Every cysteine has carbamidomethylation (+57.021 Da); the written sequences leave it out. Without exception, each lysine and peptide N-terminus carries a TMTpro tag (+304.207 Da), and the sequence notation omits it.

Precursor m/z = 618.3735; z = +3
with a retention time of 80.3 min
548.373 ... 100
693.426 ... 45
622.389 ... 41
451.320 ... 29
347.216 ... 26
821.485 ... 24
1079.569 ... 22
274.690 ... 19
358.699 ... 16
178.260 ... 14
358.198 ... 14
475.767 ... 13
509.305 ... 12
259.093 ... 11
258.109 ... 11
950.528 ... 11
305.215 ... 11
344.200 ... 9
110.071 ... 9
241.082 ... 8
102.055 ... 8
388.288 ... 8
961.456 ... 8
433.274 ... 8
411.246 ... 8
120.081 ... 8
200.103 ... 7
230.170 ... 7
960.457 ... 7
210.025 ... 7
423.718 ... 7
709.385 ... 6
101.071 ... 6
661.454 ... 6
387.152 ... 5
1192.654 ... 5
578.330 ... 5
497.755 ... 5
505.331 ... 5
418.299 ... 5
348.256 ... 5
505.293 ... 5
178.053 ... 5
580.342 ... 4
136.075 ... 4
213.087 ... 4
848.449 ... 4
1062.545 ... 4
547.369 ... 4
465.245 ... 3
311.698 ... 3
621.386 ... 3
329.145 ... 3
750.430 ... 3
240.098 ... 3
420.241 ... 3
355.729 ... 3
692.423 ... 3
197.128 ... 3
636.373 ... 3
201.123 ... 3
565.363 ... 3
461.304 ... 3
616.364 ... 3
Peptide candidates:
1) GFLAQEELLPK: 99%
PTMs: only the fixed ones; Chemical formula: C74[13C]14H143N15[15N]4O23; Calculated monoisotopic mass: 1852.0955 Da; Precursor error: +1.7 ppm; Matched intensity: 62%; Bonds covered: 9 of 10; Source protein: Merlin (Nf2, P46662); Location: 161-171; Species: Mus musculus; Order not fixed by the main ion series: G1-F2
Peak labels:
548.373 ... 100 <y2>
693.426 ... 45 <b4>
622.389 ... 41 <b3>
451.320 ... 29 <y1>
347.216 ... 26 <?>
821.485 ... 24 <b5>
1079.569 ... 22 <b7>
274.690 ... 19 <y2++>
358.699 ... 16 <?>
178.260 ... 14 <?>
358.198 ... 14 <?>
475.767 ... 13 <?>
509.305 ... 12 <b2>
259.093 ... 11 <int(EE)>
258.109 ... 11 <int(QE)>
950.528 ... 11 <b6>
305.215 ... 11 <whole tag>
344.200 ... 9 <?>
110.071 ... 9 <?>
241.082 ... 8 <int(EE-H2O)>
102.055 ... 8 <immonium E>
388.288 ... 8 <?>
961.456 ... 8 <?>
433.274 ... 8 <?>
411.246 ... 8 <y8+++>
120.081 ... 8 <immonium F>
200.103 ... 7 <int(AQ)>
230.170 ... 7 <?>
960.457 ... 7 <?>
210.025 ... 7 <?>
423.718 ... 7 <?>
709.385 ... 6 <?>
101.071 ... 6 <immonium Q>
661.454 ... 6 <y3>
387.152 ... 5 <int(QEE)>
1192.654 ... 5 <b8>
578.330 ... 5 <?>
497.755 ... 5 <?>
505.331 ... 5 <?>
418.299 ... 5 <?>
348.256 ... 5 <?>
505.293 ... 5 <?>
178.053 ... 5 <?>
580.342 ... 4 <?>
136.075 ... 4 <?>
213.087 ... 4 <?>
848.449 ... 4 <?>
1062.545 ... 4 <b7-NH3>
547.369 ... 4 <?>
465.245 ... 3 <?>
311.698 ... 3 <?>
621.386 ... 3 <?>
329.145 ... 3 <int(AQE)>
750.430 ... 3 <?>
240.098 ... 3 <int(QE-H2O)>
420.241 ... 3 <?>
355.729 ... 3 <?>
692.423 ... 3 <?>
197.128 ... 3 <?>
636.373 ... 3 <?>
201.123 ... 3 <?>
565.363 ... 3 <?>
461.304 ... 3 <?>
616.364 ... 3 <y8++>

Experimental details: The biological material was derived from Mus musculus. Conditions of this sample: material: heart. The proteins underwent trypsin digestion. Mass spectrometer Orbitrap Fusion Lumos, fragmentation HCD.